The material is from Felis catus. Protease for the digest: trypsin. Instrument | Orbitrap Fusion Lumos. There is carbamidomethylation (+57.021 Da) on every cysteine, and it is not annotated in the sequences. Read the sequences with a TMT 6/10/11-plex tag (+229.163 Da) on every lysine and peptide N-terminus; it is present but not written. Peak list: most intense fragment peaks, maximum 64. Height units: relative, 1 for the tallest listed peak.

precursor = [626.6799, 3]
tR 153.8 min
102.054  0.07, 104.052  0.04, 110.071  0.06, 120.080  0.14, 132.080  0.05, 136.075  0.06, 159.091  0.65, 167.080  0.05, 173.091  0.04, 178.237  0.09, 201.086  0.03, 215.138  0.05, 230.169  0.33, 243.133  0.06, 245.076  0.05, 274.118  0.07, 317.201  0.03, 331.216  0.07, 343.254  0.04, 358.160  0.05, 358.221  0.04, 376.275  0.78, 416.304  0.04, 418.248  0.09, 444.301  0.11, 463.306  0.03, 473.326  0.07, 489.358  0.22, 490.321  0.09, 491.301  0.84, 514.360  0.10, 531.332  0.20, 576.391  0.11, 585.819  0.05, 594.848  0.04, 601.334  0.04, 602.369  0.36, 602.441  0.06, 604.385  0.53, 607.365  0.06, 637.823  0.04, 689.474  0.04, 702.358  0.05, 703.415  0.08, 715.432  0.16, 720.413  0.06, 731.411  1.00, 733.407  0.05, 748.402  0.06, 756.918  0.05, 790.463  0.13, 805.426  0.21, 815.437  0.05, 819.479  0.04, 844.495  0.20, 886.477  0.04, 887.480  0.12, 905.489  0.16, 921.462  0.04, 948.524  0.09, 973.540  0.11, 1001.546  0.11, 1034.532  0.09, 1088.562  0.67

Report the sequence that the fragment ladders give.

Given a precursor m/z of 626.6799 and a charge of 3+, the neutral mass equals 1877.018 Da.

The y series is read from the C-terminus and starts from water plus a proton (19.018):
y1 376.275: +357.257 = K(+229.16)
y2 491.301: +115.026 = D
y3 604.385: +113.084 = L/I
y4 790.463: +186.078 = W
y5 905.489: +115.026 = D
y6 1034.532: +129.043 = E
MH+ - last y ion: 843.49 = a gap (residues unknown)

Stepping through the b ions from the N-terminus, beginning from a proton (1.007):
b1 317.201: +316.194 = S with the terminal +229.16
b2 418.248: +101.047 = T
b3 531.332: +113.084 = L/I
b4 602.369: +71.037 = A
b5 731.411: +129.042 = E
b6 844.495: +113.084 = L/I
b7 973.540: +129.045 = E
b8 1088.562: +115.022 = D

This spectrum was matched to STLAEIEDWLDK, which has a computed mass of 1877.019 Da. Telling L from I takes more than these masses.

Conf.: very high
Annotation:
102.054  imm. E
159.091  imm. W
173.091  internal AE-CO
201.086  internal AE
215.138  internal TL
230.169  cleaved tag
243.133  internal EI
245.076  internal ED
317.201  b1
358.160  internal IED
376.275  y1
418.248  b2
491.301  y2
531.332  b3
602.369  b4
604.385  y3
703.415  a5
731.411  b5
790.463  y4
844.495  b6
887.480  y5-H2O
905.489  y5
973.540  b7
1034.532  y6
1088.562  b8